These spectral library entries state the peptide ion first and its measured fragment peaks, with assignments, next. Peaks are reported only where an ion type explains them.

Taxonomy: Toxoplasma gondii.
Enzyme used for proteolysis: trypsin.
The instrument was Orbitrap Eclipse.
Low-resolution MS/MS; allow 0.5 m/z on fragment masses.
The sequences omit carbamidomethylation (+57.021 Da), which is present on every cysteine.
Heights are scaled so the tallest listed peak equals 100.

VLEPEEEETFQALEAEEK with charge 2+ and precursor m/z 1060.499
1. (120.0 25) <imm F>
2. (185.2 88) <a2>
3. (213.2 79) <b2>
4. (258.3 38) <y2-H2O>
5. (276.1 34) <y2>
6. (314.1 28) <a3>
7. (342.2 34) <b3>
8. (405.2 28) <y3>
9. (476.2 100) <y4>
10. (605.3 36) <y5>
11. (697.5 41) <b6>
12. (718.4 33) <y6>
13. (789.5 48) <y7>
14. (889.8 58) <y15 2+>
15. (900.6 25) <y8-NH3>
16. (917.5 33) <y8>
17. (1064.6 70) <y9>
18. (1165.7 45) <y10>
19. (1294.7 60) <y11>
20. (1295.6 28) <y11 M+1>
21. (1423.9 34) <y12>
22. (1552.9 55) <y13>
23. (1553.8 26) <y13 M+1>
24. (1779.1 26) <y15>
Match confidence: very strong

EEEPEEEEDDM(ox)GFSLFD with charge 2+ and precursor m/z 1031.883
1. (120.2 100) <imm F>
2. (241.2 23) <b2-H2O>
3. (259.1 19) <b2>
4. (281.2 58) <y2>
5. (388.2 27) <b3>
6. (467.3 16) <b4-H2O>
7. (485.2 24) <b4>
8. (596.4 25) <b5-H2O>
9. (614.3 21) <b5>
10. (743.4 31) <b6>
11. (744.4 15) <b6 M+1>
12. (872.3 26) <b7>
Match confidence: very strong

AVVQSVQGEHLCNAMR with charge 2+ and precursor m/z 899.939
1. (171.2 55) <b2>
2. (175.1 65) <y1>
3. (270.2 30) <b3>
4. (584.6 34) <b6>
5. (651.3 40) <y5>
6. (701.6 50) <y12 2+>
7. (815.1 52) <y14 2+>
8. (1030.5 26) <y8>
9. (1087.6 100) <y9>
10. (1088.6 32) <y9 M+1>
11. (1215.7 80) <y10>
12. (1216.7 39) <y10 M+1>
13. (1314.7 49) <y11>
14. (1401.7 31) <y12>
15. (1402.7 26) <y12 M+1>
16. (1529.8 31) <y13>
Match confidence: very strong